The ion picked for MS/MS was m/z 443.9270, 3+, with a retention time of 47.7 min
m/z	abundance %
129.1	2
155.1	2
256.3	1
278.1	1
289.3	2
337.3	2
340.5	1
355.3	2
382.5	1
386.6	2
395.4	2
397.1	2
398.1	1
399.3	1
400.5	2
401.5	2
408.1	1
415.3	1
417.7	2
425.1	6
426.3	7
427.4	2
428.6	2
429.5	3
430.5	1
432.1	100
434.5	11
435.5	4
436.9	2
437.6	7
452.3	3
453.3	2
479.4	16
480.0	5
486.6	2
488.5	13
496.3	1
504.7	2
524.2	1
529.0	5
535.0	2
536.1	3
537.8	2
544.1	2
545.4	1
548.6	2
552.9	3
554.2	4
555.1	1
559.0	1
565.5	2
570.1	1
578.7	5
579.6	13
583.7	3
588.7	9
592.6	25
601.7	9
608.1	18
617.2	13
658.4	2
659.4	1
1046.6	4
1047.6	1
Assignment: PGTVPRPEIVHK 99%
Modified residues: none
Elemental formula: C60H100N18O16
Share of listed intensity explained: 35%
Backbone bonds with an ion: 7 of 11
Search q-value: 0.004
Precursor neutral mass: 1328.759 Da
Interpreted peaks:
* 488.5 = y8(2+)
* 537.8 = y9(2+)
* 588.7 = y10(2+)
* 617.2 = y11(2+)
* 155.1 = b2
* 452.3 = b5
* 1046.6 = b10
* 592.6 = b11(2+)
* 529.0 = y9-H2O(2+)
* 579.6 = y10-H2O(2+)
* 479.4 = y4-NH3 or y8-H2O(2+)
* 608.1 = y11-H2O(2+) or b6
* 1047.6 = b10 13C

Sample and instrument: The specimen is from Magallana gigas. The sample: material: gill mitochondria. Protein digestion was performed with trypsin. Fragmentation was done with CID. Fragment tolerance: 0.5 m/z.